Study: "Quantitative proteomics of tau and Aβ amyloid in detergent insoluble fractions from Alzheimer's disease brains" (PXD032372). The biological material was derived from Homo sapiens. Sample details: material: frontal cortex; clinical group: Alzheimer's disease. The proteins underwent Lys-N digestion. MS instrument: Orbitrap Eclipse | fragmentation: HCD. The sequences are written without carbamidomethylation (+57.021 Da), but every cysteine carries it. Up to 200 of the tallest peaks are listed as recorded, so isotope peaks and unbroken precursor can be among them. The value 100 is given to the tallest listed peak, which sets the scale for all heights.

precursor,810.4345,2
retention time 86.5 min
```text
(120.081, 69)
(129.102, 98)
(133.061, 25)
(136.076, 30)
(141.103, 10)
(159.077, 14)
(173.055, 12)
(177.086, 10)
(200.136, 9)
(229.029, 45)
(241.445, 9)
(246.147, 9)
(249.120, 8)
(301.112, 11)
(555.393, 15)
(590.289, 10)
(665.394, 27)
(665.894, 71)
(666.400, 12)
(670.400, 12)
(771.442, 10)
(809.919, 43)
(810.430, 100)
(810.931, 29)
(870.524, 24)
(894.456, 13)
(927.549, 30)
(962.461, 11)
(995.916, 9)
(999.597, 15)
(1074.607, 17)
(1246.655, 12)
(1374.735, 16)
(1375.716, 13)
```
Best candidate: KLTIVDTVGFGDQIN - 99%
PTMs: none | Chemical formula: C72H118N18O24 | Precursor error: -1.4 ppm | Share of listed intensity explained: 44% | Bond coverage: 8 of 14 | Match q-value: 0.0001 | Protein match: Septin-11 (SEPTIN11, Q9NVA2) | Protein positions: 95-109 | Neutral mass: 1618.854 Da
Peak annotations: 133.061 y1, 246.147 y2, 555.393 b5, 670.400 b6, 870.524 b8, 927.549 b9, 1074.607 b10, 1246.655 b12, 1374.735 b13, 810.430 precursor++, 301.112 GDQ internal, 120.081 imm. F, 810.931 precursor++ M+1